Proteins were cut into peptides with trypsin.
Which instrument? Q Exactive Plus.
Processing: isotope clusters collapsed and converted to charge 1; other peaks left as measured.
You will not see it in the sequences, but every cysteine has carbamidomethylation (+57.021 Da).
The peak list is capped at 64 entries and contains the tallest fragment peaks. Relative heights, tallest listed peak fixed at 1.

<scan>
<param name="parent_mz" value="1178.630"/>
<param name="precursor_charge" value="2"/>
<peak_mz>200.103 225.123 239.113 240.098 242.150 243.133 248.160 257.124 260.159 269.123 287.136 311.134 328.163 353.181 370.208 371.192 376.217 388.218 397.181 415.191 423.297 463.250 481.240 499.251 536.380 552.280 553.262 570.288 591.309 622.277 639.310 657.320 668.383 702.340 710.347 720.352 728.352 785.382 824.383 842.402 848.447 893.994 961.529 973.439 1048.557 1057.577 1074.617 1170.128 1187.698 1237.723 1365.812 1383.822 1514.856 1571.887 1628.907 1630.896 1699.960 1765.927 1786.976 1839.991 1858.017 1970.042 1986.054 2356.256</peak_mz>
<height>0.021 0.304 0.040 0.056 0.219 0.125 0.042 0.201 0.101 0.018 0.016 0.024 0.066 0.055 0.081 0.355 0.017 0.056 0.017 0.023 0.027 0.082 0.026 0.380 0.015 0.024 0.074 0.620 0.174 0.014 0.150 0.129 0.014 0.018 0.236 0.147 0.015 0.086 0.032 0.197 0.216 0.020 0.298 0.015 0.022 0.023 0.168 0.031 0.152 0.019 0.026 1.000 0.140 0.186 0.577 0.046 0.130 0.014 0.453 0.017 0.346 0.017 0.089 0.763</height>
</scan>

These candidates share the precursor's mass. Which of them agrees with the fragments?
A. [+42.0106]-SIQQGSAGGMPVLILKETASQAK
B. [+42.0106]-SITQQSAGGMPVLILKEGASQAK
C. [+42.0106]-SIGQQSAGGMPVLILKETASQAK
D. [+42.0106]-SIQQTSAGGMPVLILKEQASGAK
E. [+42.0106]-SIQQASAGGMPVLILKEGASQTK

The answer is E, [+42.0106]-SIQQASAGGMPVLILKEGASQTK. Number of matched b and y ions: 6 for A, 2 for B, 2 for C, 6 for D and 28 for E.

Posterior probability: 99%
Fragment matches: 1383.822 [y13], 2356.256 [prec], 570.288 [b5], 1628.907 [y16], 1786.976 [y18], 499.251 [b4], 371.192 [b3], 1858.017 [y19], 225.123 [b2-H2O], 961.529 [y9], 710.347 [b7-H2O], 242.150 [int(IQ)], 848.447 [y8], 257.124 [int(QQ)], 842.402 [b9], 1571.887 [y15], 591.309 [y6], 1074.617 [y10], 1187.698 [y11], 639.310 [b6-H2O], 720.352 [y7], 1514.856 [y14], 1699.960 [y17], 657.320 [b6], 243.133 [b2], 1986.054 [y20], 785.382 [b8], 463.250 [y4], 370.208 [int(IQQ)], 553.262 [b5-NH3], 328.163 [int(QQA)], 353.181 [b3-H2O], 248.160 [y2], 824.383 [b9-H2O], 1170.128 [prec-NH3²⁺], 423.297 [int(PVLI)], 481.240 [b4-H2O], 1365.812 [y13-H2O], 552.280 [b5-H2O], 1057.577 [y21²⁺], 415.191 [int(QQAS)], 1048.557 [y21-H2O²⁺], 200.103 [int(QA)], 893.994 [y18²⁺], 269.123 [int(QAS-H2O)], 702.340 [y7-H2O], 1839.991 [y19-H2O], 376.217 [y3], 287.136 [int(QAS)], 728.352 [b7], 973.439 [b10], 536.380 [int(PVLIL)]